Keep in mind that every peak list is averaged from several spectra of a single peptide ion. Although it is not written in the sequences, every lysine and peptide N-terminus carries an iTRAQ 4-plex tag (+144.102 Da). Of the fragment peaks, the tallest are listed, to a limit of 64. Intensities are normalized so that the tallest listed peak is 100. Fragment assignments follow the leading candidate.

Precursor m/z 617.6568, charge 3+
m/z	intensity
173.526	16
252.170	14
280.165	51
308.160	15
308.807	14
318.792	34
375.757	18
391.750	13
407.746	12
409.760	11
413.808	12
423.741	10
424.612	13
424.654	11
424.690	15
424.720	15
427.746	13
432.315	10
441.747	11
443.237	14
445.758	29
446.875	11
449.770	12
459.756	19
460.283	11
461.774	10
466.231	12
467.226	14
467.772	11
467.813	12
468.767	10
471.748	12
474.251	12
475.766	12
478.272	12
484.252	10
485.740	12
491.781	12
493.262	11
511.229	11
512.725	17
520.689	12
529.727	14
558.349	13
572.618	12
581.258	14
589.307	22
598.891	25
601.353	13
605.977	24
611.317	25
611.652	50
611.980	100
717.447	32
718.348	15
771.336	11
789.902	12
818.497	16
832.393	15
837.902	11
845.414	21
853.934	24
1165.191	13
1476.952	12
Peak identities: b3-H2O (443.237), b4 (589.307), y4-NH3 (601.353), p-H2O^3 (611.652), p-NH3^3 (611.980), y5 (717.447), b5 (718.348), y13^2 (789.902), y6 (818.497), b6 (832.393)
Interpretation: QSTQENNSTVGNKR (0.90)
Modifications: only the fixed ones
Molecular formula: C68[13C]6H127N25[15N]2O28
Calculated mass: 1849.9486 Da
Backbone bonds with an ion: 6 of 13
Order not fixed by the main ion series: S2-Q4, N7-S8, V10-R14

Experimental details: Organism: Plasmodium falciparum. Fragmented using HCD.